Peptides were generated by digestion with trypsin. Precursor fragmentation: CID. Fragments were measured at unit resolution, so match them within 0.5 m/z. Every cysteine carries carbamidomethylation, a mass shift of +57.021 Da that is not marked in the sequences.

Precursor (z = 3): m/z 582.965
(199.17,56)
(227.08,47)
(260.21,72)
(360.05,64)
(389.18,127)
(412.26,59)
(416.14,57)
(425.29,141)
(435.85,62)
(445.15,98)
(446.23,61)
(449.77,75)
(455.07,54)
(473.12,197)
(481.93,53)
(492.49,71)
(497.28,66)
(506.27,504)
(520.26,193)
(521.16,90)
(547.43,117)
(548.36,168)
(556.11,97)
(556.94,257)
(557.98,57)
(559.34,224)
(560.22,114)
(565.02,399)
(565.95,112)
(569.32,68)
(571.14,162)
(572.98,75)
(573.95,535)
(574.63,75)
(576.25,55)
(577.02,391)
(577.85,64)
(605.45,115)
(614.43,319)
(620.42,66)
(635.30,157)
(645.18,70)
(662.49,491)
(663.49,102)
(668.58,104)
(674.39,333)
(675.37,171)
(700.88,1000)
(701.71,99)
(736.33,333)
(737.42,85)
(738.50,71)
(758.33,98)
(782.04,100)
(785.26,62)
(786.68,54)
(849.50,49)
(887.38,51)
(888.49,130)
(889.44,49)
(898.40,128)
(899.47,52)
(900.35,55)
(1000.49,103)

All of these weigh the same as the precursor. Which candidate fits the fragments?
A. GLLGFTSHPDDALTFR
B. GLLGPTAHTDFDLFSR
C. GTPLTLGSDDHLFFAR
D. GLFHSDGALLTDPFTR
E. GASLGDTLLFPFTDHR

D, sequence GLFHSDGALLTDPFTR.

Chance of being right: 99%
Peaks accounted for: [(520.26, "y4"), (635.30, "y5"), (736.33, "y6"), (849.50, "y7"), (425.29, "y7^2+"), (481.93, "y8^2+"), (455.07, "b4"), (785.26, "b8"), (898.40, "b9"), (449.77, "b9^2+"), (506.27, "b10^2+"), (556.94, "b11^2+"), (614.43, "b12^2+"), (662.49, "b13^2+"), (605.45, "b12-H2O^2+"), (577.02, "precursor-H2O^3+"), (521.16, "y4 isotope"), (737.42, "y6 isotope"), (899.47, "b9 isotope")]